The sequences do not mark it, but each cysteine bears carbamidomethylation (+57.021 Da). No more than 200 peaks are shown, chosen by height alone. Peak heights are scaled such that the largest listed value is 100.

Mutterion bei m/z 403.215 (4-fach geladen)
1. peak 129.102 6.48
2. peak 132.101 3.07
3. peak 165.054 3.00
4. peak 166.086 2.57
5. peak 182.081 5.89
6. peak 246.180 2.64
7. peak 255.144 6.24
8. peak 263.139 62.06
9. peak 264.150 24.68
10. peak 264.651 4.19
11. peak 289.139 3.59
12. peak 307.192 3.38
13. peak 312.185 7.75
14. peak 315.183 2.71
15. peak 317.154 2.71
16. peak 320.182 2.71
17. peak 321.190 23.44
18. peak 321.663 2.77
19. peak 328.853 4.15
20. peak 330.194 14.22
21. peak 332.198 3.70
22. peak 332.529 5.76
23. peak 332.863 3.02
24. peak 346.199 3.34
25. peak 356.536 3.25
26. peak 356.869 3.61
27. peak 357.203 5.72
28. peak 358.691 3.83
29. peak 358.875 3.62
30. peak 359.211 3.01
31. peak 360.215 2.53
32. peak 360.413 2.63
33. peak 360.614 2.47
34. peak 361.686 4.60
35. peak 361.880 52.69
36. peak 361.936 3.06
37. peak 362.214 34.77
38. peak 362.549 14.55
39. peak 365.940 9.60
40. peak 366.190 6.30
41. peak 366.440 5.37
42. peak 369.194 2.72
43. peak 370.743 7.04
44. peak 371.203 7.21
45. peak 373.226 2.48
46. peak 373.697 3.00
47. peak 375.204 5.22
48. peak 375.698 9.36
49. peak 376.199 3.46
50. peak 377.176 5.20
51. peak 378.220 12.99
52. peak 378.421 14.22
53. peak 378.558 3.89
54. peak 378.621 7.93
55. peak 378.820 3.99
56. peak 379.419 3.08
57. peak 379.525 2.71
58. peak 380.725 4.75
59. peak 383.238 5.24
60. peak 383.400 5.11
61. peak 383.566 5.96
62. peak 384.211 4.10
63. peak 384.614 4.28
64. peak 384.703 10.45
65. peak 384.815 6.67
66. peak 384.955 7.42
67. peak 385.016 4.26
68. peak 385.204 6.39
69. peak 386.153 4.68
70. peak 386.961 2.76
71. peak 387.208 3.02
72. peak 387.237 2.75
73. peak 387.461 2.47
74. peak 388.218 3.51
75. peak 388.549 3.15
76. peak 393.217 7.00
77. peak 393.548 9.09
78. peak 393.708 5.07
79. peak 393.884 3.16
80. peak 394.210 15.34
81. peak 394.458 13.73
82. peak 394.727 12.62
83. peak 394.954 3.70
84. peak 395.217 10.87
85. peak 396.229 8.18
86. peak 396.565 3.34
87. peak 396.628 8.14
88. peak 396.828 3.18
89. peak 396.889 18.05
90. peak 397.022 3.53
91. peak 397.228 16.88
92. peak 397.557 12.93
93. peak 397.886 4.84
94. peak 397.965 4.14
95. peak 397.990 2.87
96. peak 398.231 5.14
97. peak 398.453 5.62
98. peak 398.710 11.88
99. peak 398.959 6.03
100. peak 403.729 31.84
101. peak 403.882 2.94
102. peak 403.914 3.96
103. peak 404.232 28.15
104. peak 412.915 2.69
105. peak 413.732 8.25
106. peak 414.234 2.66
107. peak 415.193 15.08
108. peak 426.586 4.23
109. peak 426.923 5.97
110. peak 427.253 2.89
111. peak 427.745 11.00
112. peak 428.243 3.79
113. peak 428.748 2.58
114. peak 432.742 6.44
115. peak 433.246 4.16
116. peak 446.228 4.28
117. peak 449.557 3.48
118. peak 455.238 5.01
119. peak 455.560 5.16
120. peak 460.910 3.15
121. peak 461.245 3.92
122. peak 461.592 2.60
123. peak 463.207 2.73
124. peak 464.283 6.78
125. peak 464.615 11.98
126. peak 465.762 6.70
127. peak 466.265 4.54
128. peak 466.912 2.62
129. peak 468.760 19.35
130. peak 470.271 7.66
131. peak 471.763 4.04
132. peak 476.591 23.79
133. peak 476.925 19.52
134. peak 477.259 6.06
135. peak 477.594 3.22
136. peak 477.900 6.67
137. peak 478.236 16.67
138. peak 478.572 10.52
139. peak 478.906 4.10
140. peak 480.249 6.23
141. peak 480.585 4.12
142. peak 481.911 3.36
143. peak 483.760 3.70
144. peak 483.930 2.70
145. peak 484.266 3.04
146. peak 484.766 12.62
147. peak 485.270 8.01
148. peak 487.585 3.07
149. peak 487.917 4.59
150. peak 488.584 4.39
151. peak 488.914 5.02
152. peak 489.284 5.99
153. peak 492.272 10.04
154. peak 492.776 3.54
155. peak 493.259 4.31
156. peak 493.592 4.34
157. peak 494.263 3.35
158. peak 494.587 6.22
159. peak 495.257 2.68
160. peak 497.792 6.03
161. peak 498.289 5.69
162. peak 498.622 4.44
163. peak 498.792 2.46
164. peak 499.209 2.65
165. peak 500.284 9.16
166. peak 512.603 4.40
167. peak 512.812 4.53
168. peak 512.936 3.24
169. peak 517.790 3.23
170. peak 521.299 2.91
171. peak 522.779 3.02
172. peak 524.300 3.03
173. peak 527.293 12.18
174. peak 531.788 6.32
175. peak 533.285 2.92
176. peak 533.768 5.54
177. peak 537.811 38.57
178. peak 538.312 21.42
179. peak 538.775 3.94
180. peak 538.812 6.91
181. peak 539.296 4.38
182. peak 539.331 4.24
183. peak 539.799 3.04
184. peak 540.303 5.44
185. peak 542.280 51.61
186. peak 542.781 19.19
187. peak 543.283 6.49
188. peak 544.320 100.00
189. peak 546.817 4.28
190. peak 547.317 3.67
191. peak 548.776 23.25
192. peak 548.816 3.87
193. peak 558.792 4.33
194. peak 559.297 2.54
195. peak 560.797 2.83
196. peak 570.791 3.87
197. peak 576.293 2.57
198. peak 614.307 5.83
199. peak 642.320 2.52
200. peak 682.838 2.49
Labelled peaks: y2 at 246.180, y3 at 383.238, y4 at 470.271, y5 at 527.293, y5^2 at 264.150, y6 at 642.320, y6^2 at 321.663, b3 at 415.193, b6^2 at 371.203, b7^2 at 427.745, b8^2 at 484.766, b9^2 at 542.280, b10^2 at 570.791, b11^2 at 614.307, b12^2 at 682.838, b12^3 at 455.560, b13^3 at 488.584, y1-H2O at 129.102, y5-H2O^2 at 255.144, b9-NH3^2 at 533.768, parent-H2O^4 at 398.710, parent-NH3^4 at 398.959, y5^2 13C at 264.651, b7^2 13C at 428.243, b7^2 13C2 at 428.748, b8^2 13C at 485.270, b13^3 13C at 488.914, b9^2 13C at 542.781, b9^2 13C2 at 543.283
Top hit: REEGRLINDGSHVK, 99%
Intensity explained: 17%; Bonds covered: 9 of 13; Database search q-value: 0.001; Species: Chlamydomonas reinhardtii; Precursor neutral mass: 1608.831 Da; Residues the ladder does not order: R1-E3, G4-L6

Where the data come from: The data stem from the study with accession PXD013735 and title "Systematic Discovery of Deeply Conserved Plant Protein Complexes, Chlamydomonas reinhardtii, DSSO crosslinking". Material from Chlamydomonas reinhardtii was analysed. The sample: run type: fraction series; strain: UTEX 90; material: whole-cell native extract; treatment: DSSO crosslinking (0.5 mM, 1 hour); extract: size exclusion chromatography fraction of native extract; fraction: SEC fraction 13. The digest was prepared with chymotrypsin. MS instrument: Orbitrap Fusion Lumos | fragmentation: CID.